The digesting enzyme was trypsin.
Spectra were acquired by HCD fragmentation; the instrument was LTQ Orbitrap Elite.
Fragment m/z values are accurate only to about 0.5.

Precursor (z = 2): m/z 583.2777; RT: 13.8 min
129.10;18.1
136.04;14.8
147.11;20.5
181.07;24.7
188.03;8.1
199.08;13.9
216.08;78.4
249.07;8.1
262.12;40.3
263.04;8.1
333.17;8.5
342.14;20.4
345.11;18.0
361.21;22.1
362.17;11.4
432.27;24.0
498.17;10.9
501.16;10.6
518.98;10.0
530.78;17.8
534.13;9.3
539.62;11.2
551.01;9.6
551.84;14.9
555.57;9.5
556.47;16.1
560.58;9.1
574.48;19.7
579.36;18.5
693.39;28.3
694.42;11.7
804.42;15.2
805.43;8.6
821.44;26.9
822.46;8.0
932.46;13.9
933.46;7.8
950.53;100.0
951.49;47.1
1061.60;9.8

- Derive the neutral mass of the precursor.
  With 1.00728 as the proton mass, (m/z − 1.00728) × 2 = 1164.541 Da.

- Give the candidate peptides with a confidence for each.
  * SQEQNFAVDK: 99%

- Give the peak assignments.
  {"y1-H2O": 129.10, "y1": 147.11, "a2": 188.03, "b2-NH3": 199.08, "b2": 216.08, "y2": 262.12, "b3": 345.11, "y3": 361.21, "y4": 432.27, "parent-H2O++": 574.48, "y5": 579.36, "y6": 693.39, "y6 isotope": 694.42, "y7-NH3": 804.42, "y7": 821.44, "y7 isotope": 822.46, "y8-H2O": 932.46, "y8": 950.53, "y8 isotope": 951.49}